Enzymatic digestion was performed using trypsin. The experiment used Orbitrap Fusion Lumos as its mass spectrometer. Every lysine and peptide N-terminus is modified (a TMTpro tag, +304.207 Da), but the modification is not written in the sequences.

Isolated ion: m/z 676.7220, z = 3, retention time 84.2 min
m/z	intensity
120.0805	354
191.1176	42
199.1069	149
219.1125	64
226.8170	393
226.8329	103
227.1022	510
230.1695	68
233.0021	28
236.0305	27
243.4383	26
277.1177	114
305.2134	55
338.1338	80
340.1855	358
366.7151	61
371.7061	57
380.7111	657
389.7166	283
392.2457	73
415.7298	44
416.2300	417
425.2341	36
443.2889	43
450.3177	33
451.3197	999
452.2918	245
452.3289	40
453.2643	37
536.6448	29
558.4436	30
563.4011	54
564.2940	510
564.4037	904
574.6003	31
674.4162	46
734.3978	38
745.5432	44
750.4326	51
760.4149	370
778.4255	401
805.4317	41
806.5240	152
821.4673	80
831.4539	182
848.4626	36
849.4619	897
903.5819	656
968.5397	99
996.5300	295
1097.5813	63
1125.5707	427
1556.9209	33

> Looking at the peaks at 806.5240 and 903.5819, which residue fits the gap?
Peak-to-peak difference 97.0579; matches proline (P), residue mass 97.0528.

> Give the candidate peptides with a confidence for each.
#1 SGDLTAFEPELLK: high, 99%

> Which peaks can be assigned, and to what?
ion	m/z
y1	451.3197
y2	564.4037
b6	849.4619
y5	903.5819
int(EP)	227.1022
b3	564.2940
b8	1125.5707
b5	778.4255
b5-18	760.4149
int(PEL)	340.1855
immonium F	120.0805
b7	996.5300
y5(2+)	452.2918
b6-18	831.4539
y4	806.5240
int(EP-28)	199.1069
int(FE)	277.1177
a7	968.5397
a6	821.4673
b1	392.2457
int(AF)	219.1125
a8	1097.5813
intact tag	305.2134
a5	750.4326
y5-18(2+)	443.2889
int(AF-28)	191.1176